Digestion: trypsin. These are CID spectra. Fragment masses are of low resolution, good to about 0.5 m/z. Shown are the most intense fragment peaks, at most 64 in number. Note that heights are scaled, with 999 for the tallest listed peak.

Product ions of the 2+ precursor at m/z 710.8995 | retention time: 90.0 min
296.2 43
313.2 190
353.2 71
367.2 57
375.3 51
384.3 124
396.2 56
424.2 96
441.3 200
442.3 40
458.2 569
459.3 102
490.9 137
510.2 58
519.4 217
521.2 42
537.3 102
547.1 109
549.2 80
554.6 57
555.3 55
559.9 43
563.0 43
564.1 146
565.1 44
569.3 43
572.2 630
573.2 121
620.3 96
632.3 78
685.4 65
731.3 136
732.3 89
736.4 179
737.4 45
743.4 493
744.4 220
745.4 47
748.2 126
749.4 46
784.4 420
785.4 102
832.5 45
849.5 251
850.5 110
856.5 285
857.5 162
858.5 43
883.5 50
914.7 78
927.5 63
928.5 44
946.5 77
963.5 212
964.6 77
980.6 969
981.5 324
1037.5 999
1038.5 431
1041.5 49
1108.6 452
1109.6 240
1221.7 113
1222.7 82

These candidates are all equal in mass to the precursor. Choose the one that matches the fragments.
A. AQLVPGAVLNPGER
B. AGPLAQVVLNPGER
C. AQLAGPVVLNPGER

Result: C, AQLAGPVVLNPGER.

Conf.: firm
Fragment annotation:
458.2: y4
572.2: y5
685.4: y6
784.4: y7
883.5: y8
980.6: y9
490.9: y9^2
1037.5: y10
519.4: y10^2
1108.6: y11
1221.7: y12
313.2: b3
384.3: b4
441.3: b5
736.4: b8
849.5: b9
296.2: b3-17
367.2: b4-17
424.2: b5-17
521.2: b6-17
620.3: b7-17
832.5: b9-17
946.5: b10-17
963.5: b10 or y9-17
459.3: y4 iso1
573.2: y5 iso1
737.4: b8 iso1
785.4: y7 iso1
850.5: b9 iso1
981.5: y9 iso1
1038.5: y10 iso1
1109.6: y11 iso1
1222.7: y12 iso1